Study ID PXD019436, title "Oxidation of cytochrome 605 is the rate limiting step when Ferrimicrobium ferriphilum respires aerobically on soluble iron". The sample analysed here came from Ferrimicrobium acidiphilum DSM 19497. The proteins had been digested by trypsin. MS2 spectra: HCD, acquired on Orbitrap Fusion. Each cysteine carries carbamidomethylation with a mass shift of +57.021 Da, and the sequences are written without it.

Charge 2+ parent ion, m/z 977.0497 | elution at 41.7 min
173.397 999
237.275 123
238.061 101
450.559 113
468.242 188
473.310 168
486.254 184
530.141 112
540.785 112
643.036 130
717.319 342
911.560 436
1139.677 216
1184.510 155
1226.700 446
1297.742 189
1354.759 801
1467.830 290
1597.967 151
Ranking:
1. ATLAEIGASEVPELVVLNK, 90%
PTMs: none
Molecular formula: C87H149N21O29
Monoisotopic mass: 1952.0830 Da
Error: +0.9 ppm
Explained intensity: 56%
Taxon: Ferrimicrobium acidiphilum
Residues whose order the peaks leave open: A1-E5, E10-V11, P12-V15, V16-K19
Peak identities:
173.397 999 none
237.275 123 none
238.061 101 none
450.559 113 none
468.242 188 b5-H2O+
473.310 168 y4+
486.254 184 b5+
530.141 112 none
540.785 112 none
643.036 130 none
717.319 342 none
911.560 436 y8+
1139.677 216 y10+
1184.510 155 none
1226.700 446 y11+
1297.742 189 y12+
1354.759 801 y13+
1467.830 290 y14+
1597.967 151 none